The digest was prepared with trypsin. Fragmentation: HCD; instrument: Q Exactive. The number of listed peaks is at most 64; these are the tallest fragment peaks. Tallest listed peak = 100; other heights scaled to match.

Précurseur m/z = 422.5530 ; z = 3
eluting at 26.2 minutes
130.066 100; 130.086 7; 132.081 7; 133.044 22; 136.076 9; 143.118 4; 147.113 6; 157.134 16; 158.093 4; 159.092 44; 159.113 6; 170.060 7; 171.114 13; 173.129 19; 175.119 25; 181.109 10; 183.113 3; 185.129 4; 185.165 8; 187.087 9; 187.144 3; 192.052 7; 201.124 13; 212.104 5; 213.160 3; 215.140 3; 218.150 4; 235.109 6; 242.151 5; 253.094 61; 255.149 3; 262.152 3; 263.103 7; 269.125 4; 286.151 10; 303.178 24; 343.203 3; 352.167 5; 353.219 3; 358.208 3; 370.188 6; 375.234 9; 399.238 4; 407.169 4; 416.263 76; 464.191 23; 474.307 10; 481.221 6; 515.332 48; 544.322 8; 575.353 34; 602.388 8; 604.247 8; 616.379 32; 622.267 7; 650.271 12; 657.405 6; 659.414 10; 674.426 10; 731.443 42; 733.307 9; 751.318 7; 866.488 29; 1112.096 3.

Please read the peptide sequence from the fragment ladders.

The precursor ion at m/z 422.5530 carries charge 3+, so its neutral mass is 1264.637 Da.

y fragments, read from the C-terminus, starting with one water and one proton (19.018):
y1 175.119: +156.101 = R
y2 303.178: +128.059 = Q
y3 416.263: +113.085 = L/I
y4 515.332: +99.069 = V
y5 616.379: +101.047 = T
Subtracting the last y ion from MH+: 649.27 = a gap, left open

b series read N-terminus first; origin at a proton (1.007):
b2 253.094: +252.087 = a gap that may be D + H (this step gives no order)
b4 407.169: +154.075 = a gap that may be G + P (this step gives no order)
b5 464.191: +57.022 = G
b6 650.271: +186.080 = W
b7 751.318: +101.047 = T

So far the sequence reads {252.087}{154.075}GWTVLQR, with masses in place of the unread parts. Read L as L or I.

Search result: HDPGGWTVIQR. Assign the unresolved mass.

HD accounts for the 252.087 gap (calc. 252.086).
PG accounts for the 154.075 gap (calc. 154.074).
Total: 1264.631 Da calculated, 1264.637 Da from the precursor.

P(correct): 99%
Peak labels: 175.119 is y1, 303.178 is y2, 416.263 is y3, 515.332 is y4, 616.379 is y5, 253.094 is b2, 407.169 is b4, 464.191 is b5, 650.271 is b6, 751.318 is b7, 158.093 is y1-NH3, 286.151 is y2-NH3, 399.238 is y3-NH3, 733.307 is b7-H2O, 173.129 is int(TV-CO), 183.113 is int(TV-H2O), 185.165 is int(VI-CO), 201.124 is int(TV), 212.104 is int(PGG), 213.160 is int(VI), 242.151 is int(IQ), 159.092 is immonium W